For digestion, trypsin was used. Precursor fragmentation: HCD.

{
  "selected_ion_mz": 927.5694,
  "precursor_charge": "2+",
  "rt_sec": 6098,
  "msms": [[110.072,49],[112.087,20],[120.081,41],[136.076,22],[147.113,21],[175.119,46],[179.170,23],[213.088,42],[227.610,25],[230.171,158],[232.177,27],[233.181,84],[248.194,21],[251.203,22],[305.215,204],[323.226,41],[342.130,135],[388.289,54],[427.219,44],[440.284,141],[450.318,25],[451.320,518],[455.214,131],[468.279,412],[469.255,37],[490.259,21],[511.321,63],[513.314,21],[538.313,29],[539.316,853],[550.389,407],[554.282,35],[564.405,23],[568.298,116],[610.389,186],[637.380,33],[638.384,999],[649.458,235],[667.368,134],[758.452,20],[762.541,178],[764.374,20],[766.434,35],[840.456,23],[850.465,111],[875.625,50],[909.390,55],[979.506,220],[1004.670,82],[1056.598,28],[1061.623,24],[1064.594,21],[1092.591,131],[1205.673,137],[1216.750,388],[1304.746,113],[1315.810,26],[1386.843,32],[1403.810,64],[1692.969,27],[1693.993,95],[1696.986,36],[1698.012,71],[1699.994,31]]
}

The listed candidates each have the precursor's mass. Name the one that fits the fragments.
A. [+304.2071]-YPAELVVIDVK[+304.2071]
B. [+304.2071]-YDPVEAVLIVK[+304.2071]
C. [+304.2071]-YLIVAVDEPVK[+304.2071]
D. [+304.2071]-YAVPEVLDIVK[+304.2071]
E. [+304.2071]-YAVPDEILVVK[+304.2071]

Option: E; peptide: [+304.2071]-YAVPDEILVVK[+304.2071].

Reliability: very high, 99%
Peak identities: 136.076 (imm. Y); 213.088 (PD internal); 305.215 (tag ion); 342.130 (PDE internal); 440.284 (a1); 451.320 (y1); 455.214 (PDEI internal); 468.279 (b1); 511.321 (a2); 539.316 (b2); 550.389 (y2); 568.298 (PDEIL internal); 610.389 (a3); 638.384 (b3); 649.458 (y3); 667.368 (PDEILV internal); 762.541 (y4); 850.465 (b5); 875.625 (y5); 979.506 (b6); 1004.670 (y6); 1064.594 (a7); 1092.591 (b7); 1205.673 (b8); 1216.750 (y8); 1304.746 (b9); 1315.810 (y9); 1386.843 (y10); 1403.810 (b10)